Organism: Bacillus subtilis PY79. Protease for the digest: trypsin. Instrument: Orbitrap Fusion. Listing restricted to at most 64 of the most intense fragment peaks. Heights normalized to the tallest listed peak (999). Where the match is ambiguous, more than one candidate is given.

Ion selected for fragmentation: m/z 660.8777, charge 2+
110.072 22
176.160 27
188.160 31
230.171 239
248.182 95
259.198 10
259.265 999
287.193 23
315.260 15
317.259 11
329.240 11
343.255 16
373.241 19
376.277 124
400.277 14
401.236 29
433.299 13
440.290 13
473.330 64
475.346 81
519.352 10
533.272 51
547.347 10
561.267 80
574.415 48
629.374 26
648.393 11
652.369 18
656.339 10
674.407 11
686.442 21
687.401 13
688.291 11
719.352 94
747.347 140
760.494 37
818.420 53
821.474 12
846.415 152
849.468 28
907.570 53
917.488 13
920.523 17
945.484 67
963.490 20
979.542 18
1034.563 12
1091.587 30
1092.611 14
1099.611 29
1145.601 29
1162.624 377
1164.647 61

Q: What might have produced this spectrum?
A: [TMT6plex]-GNC[Carbamidomethyl]WVVK[TMT6plex] (prob. 99%)

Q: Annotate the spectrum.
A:
230.171	whole tag
259.198	a1
287.193	b1
373.241	a2
376.277	y1
401.236	b2
475.346	y2
533.272	a3
561.267	b3
574.415	y3
652.369	precursor-NH3 2+
719.352	a4
747.347	b4
760.494	y4
818.420	a5
846.415	b5
917.488	a6
920.523	y5
945.484	b6
1034.563	y6